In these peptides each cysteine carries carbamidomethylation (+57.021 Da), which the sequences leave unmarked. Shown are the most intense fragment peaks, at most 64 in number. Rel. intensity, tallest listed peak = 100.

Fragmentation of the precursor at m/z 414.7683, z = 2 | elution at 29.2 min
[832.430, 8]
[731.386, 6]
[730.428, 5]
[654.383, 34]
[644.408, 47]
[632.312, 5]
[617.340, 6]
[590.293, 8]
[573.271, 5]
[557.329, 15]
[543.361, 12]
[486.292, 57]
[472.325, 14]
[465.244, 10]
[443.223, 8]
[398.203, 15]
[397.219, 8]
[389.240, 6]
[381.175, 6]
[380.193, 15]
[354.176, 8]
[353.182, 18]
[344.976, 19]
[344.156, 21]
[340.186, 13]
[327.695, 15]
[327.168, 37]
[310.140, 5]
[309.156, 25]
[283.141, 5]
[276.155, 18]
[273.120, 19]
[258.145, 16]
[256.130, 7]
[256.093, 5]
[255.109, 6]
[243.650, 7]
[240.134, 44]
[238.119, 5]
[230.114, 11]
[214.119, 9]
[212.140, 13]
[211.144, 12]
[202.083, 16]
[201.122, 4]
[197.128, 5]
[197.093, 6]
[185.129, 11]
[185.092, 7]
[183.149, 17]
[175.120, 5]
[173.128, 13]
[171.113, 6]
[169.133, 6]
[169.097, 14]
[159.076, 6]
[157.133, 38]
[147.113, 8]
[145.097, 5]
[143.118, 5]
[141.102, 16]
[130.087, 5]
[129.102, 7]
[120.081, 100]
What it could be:
1. AITAAILR	80%
Precursor neutral mass: 827.522 Da
Labelled peaks: 644.408 = y6, 157.133 = a2, 472.325 = y4, 543.361 = y5, 185.129 = b2, 175.120 = y1

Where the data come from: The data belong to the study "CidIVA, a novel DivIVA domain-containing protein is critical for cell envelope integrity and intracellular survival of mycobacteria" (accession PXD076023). Conditions of this sample: organism: Mycobacterium smegmatis; material: cell lysate immunoprecipitate; treatment: anti-FLAG pull-down; time: 12 h growth. The sample was digested using trypsin. Spectra were acquired by HCD fragmentation; the instrument was orbitrap.